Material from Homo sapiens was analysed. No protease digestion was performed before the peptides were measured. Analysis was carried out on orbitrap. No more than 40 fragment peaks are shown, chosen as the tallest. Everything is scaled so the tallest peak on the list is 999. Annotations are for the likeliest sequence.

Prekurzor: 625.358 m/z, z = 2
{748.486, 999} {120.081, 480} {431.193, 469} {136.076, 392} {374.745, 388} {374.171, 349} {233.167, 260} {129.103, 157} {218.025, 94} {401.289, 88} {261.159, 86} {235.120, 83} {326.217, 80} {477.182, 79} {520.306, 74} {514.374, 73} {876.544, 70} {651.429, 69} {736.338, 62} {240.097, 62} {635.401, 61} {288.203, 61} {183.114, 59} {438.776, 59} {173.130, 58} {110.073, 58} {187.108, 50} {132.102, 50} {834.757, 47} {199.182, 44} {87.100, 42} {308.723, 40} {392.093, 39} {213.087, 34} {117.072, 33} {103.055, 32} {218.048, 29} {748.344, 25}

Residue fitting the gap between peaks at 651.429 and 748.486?
Subtraction gives 97.057, which matches the residue mass of proline (P) (97.053).

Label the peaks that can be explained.
- 132.102: y1 +L
- 288.203: y2 +R
- 401.289: y3 +L
- 514.374: y4 +L
- 651.429: y5 +H
- 326.217: y5²⁺
- 748.486: y6 +P
- 374.745: y6²⁺
- 876.544: y8 +GA
- 438.776: y8²⁺
- 520.306: y9²⁺ +Y
- 374.171: b3 +(pyro)-QVY
- 431.193: b4 +G
- 736.338: b7 +APH
- 183.114: a2
- 235.120: int(PH)
- 110.073: Imm-H
- 136.076: Imm-Y

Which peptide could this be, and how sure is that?
(pyro)-QVYGAPHLLRL
Conf.: secure, 99%

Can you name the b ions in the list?
b3, b4 and b7.

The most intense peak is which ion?
The identity of the m/z 748.486 peak is y6: the last 6 residues (PHLLRL), charge 1+.